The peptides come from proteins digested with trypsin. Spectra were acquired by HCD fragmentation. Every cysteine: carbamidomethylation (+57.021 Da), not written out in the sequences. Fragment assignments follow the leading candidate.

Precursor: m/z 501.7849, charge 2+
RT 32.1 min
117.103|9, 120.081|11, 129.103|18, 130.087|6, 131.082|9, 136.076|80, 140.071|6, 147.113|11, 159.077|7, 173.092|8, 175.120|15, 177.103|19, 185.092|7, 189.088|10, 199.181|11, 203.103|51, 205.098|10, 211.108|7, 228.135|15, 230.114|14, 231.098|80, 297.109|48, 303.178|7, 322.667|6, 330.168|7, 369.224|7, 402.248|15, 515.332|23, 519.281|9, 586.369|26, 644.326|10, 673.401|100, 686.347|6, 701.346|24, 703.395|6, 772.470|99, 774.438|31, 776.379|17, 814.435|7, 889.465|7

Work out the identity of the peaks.
y1+ +R 175.120
y2+ +Q 303.178
y3+ +V 402.248
y4+ +I 515.332
y5+ +A 586.369
y6+ +S 673.401
y7+ +V 772.470
b2+ +TQ(deam) 231.098
b3+ +V 330.168
a2+ 203.103
SA-CO internal 131.082
SA internal 159.077
VQ internal 228.135

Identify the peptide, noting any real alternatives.
TQ(deam)VSAIVQR
ID confidence: 99%

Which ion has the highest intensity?
Ion y6+ is the peak at m/z 673.401: the last 6 residues (SAIVQR), charge 1+.

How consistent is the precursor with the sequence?
Error in ppm: +4.7 (calculated m/z 501.7826).

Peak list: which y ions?
y1, y2, y3, y4, y5, y6 and y7.